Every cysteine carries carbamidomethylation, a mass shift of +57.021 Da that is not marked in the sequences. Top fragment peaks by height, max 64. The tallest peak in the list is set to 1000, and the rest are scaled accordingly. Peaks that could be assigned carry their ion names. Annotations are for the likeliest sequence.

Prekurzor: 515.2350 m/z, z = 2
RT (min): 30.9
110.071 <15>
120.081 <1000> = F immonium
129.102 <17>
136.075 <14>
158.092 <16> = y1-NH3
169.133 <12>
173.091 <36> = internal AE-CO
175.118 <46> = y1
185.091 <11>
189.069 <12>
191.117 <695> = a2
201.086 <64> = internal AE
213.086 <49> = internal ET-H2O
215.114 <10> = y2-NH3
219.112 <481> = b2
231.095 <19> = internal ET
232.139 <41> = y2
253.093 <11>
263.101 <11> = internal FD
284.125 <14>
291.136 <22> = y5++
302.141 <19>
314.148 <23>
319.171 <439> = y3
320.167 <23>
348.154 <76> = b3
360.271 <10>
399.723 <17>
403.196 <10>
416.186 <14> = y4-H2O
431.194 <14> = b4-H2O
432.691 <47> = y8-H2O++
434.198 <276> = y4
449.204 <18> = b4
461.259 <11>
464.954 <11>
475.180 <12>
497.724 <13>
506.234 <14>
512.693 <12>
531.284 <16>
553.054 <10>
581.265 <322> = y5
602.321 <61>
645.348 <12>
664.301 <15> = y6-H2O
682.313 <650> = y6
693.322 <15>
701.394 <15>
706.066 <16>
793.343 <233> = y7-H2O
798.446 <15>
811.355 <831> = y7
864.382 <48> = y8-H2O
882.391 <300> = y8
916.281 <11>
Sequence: FAETFDSGR
Reliability: 99%
Calculated monoisotopic mass: 1028.4563 Da
Error: -0.9 ppm
Intensity explained: 93%
Source protein: Calmegin (CLGN, O14967)
Protein's organism: Homo sapiens

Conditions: Sample: Homo sapiens. These are HCD spectra.